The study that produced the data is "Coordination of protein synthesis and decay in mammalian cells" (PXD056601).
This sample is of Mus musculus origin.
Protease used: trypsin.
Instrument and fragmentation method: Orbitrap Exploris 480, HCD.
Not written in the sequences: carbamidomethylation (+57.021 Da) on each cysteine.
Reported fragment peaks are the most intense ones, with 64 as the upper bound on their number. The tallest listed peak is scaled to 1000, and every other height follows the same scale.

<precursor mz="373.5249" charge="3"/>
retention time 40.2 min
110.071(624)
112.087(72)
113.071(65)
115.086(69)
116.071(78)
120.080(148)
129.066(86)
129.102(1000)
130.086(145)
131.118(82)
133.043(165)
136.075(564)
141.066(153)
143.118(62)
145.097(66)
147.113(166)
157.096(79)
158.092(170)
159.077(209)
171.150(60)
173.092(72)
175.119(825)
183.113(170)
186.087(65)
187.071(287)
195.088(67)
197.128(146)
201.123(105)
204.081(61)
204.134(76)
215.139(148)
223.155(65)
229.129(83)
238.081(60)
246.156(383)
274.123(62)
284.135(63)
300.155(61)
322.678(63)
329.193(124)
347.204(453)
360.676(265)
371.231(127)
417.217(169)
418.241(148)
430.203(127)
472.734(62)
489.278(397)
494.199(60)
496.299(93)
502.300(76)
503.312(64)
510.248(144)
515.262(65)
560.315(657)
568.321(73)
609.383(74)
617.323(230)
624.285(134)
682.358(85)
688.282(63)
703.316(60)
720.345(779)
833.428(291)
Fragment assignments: 175.119 y1 +R | 489.278 y4 +GKE | 560.315 y5 +A | 720.345 y6 +C | 360.676 y6++ | 833.428 y7 +L | 417.217 y7++ | 510.248 y9++ +GE | 157.096 b2 +VG | 158.092 y1-NH3 | 703.316 y6-NH3 | 129.102 a2 | 129.066 internal AG | 159.077 internal GE-CO | 187.071 internal GE | 274.123 internal LC | 300.155 internal GEL | 112.087 immonium R-NH3 | 133.043 immonium C(cam)
Candidates, best first: {"VGELCAGKER": "very strong, 99%"}
Mods: only the fixed ones
Formula: C45H79N15O16S
Mass error: -1.9 ppm
Share of listed intensity explained: 49%
Backbone bonds with an ion: 7 of 9
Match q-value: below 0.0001
Protein match: Vinculin (Vcl, Q64727)
Location: 309-318
Protein's organism: Mus musculus
Order not fixed by the main ion series: G7-E9